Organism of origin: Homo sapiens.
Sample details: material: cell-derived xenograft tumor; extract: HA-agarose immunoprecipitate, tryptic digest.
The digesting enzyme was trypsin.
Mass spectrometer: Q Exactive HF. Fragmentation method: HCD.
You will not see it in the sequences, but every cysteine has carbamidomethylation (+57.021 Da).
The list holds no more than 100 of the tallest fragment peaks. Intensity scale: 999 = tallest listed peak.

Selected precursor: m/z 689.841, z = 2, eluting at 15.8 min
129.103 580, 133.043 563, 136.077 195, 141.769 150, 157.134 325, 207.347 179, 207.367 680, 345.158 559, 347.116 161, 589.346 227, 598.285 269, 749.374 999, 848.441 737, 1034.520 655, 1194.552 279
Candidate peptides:
- ALCWVCAQSRK, 0.99
Molecular formula: C58H95N19O16S2; Calculated monoisotopic mass: 1377.6646 Da; Matched intensity: 78%; Cleavages seen: 5 of 10; Source protein: E3 ubiquitin-protein ligase TRIM21 (TRIM21, P19474); Protein positions: 109-119; Species: Homo sapiens
Fragment ions: y5 589.35, y6 749.37, y7 848.44, y8 1034.52, y9 1194.55, b3 345.16, y1-H2O 129.10, a2 157.13, internal-CW 347.12, immonium C(cam) 133.04